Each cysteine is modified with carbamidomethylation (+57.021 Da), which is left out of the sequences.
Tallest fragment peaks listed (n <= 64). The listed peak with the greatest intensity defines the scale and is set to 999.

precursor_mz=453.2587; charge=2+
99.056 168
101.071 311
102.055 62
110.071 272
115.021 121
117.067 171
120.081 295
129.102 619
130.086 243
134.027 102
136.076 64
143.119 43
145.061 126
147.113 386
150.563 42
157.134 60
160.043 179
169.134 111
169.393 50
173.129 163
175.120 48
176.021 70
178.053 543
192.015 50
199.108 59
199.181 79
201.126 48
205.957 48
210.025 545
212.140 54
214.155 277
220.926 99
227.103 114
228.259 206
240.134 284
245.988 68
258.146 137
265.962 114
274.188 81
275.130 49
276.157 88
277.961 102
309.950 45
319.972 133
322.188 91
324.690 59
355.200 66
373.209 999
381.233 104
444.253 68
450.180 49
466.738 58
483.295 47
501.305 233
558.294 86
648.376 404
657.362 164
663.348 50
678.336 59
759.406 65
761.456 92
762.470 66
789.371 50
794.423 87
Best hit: GSLFKPEK (prob. 99%)
Molecular formula: C42H68N10O12
Theoretical neutral mass: 904.5018 Da
Precursor mass error: +1.1 ppm
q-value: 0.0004
Neutral mass: 904.503 Da
Order not fixed by the main ion series: G1-S2
What each peak is: y1 147.11, y2 276.16, y3 373.21, y4 501.31, y5 648.38, y5++ 324.69, y6 761.46, y6++ 381.23, b2 145.06, b3 258.15, b7 759.41, y1-H2O 129.10, y1-NH3 130.09, y3-H2O 355.20, y4-H2O 483.30, b3-H2O 240.13, a2 117.07, parent-H2O++ 444.25, imm E 102.06, imm F 120.08

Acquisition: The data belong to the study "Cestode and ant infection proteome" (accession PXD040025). The sample comes from Temnothorax nylanderi. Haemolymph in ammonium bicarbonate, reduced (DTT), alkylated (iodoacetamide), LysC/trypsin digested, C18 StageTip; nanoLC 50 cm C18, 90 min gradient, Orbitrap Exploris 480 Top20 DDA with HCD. The enzyme used for digestion was trypsin. Precursors were fragmented using HCD.